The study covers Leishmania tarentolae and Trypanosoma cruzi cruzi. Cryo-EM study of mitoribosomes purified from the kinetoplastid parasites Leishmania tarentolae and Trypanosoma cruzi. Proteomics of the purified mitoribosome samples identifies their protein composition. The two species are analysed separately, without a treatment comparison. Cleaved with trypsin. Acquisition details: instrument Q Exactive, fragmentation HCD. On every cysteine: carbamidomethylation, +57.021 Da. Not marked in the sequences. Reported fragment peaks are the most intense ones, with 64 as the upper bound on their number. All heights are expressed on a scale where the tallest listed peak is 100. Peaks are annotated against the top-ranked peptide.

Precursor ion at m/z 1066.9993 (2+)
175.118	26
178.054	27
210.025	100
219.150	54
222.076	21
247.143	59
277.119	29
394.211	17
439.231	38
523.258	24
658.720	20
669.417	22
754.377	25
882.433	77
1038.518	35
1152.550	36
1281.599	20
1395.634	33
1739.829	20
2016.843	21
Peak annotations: y1 +R (175.12), y3 +TY (439.23), y6 +SEV (754.38), y8 +GA (882.43), y10 +GV (1038.52), y11 +N (1152.55), y12 +E (1281.60), y13 +N (1395.63), b2 +FV (247.14), b3 +F (394.21), b4 +E (523.26), a2 (219.15), FE internal (277.12)
Rank 1: FVFENTNENGVGASEVTYR 99%
Modified residues: none
Chemical formula: C93H137N25O33
Calculated mass: 2131.9811 Da
Precursor mass error: +1.4 ppm
Cleavages seen: 11 of 18
Protein match: Uncharacterized protein (LtaPh_3300100, A0A640KW45)
Residues: 227-245
Observed mass: 2131.984 Da